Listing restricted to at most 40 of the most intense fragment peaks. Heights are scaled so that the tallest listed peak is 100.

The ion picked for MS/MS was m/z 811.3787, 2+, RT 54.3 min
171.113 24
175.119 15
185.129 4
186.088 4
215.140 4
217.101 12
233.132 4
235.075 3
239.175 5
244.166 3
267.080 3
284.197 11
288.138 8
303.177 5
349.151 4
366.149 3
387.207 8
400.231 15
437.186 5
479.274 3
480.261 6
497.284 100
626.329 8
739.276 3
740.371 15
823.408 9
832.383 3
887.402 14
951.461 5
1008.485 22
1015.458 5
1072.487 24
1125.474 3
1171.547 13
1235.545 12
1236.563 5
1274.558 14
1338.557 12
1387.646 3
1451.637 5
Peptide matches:
1. VALCYGQM(+15.99)NEPPGAR: 0.99
Modified residues: oxidation on M8
Elemental formula: C68H108N20O22S2
Theoretical neutral mass: 1620.7388 Da
Precursor error: +2.5 ppm
Matched intensity: 91%
Bond coverage: 12 of 14
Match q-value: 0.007
Measured neutral mass: 1620.743 Da
Order not shown by the fragments: V1-A2, G13-A14
What each peak is: 171.113 is b2 | 175.119 is y1 | 185.129 is int. AL | 186.088 is int. GQ | 217.101 is int. LC | 267.080 is int. CY | 284.197 is b3 | 288.138 is int. ALC | 303.177 is y3 | 349.151 is int. YGQ | 387.207 is b4 | 400.231 is y4 | 437.186 is int. LCYG | 480.261 is y5-NH3 | 497.284 is y5 | 626.329 is y6 | 740.371 is y7 | 823.408 is y8-CH4SO | 887.402 is y8 | 951.461 is y9-CH4SO | 1008.485 is y10-CH4SO | 1015.458 is y9 | 1072.487 is y10 | 1125.474 is b10 | 1171.547 is y11-CH4SO | 1235.545 is y11 | 1274.558 is y12-CH4SO | 1338.557 is y12 | 1387.646 is y13-CH4SO | 1451.637 is y13

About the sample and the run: Protease: trypsin. Instrument = Q Exactive.